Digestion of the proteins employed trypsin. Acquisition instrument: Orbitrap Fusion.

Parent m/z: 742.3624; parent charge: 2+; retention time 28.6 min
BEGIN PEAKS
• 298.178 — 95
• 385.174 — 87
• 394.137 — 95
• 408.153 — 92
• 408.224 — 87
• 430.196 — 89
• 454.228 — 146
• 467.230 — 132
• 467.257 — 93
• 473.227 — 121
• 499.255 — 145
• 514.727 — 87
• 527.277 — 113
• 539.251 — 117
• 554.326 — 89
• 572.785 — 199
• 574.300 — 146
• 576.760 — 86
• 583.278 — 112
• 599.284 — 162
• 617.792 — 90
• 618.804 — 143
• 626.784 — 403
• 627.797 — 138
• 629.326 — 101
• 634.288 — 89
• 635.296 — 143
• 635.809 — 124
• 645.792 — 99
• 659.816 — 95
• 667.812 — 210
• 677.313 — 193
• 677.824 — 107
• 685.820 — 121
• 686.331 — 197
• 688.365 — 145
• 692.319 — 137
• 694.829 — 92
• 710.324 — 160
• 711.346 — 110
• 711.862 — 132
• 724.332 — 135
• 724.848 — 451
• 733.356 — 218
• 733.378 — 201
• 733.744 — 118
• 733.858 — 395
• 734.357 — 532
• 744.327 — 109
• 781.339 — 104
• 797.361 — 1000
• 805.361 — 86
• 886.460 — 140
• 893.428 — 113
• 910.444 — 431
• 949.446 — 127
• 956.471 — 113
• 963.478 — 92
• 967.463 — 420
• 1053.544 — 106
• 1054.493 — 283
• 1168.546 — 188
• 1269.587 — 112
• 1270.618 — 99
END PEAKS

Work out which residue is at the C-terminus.
R, that is, arginine.

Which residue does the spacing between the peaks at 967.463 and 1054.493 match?
The residue mass of serine (S) is 87.032, which matches the gap of 87.030.

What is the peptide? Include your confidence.
1) ITTNSGISQEMFR - almost certain

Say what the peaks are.
710.32: y5; 797.36: y6; 910.44: y7; 967.46: y8; 1054.49: y9; 1168.55: y10; 1269.59: y11; 635.30: y11 2+; 685.82: y12 2+; 692.32: y5-H2O; 949.45: y8-H2O; 626.78: y11-NH3 2+; 677.31: y12-NH3 2+; 298.18: b3-H2O; 499.26: b5-H2O; 733.36: precursor-H2O 2+

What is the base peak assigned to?
Ion y6 is the peak at m/z 797.361: the last 6 residues (SQEMFR), charge 1+.

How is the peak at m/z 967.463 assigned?
m/z 967.463 is due to y8, that is, the last 8 residues (GISQEMFR), charge 1+.

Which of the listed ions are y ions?
y5, y6, y7, y8, y9, y10, y11 and y12.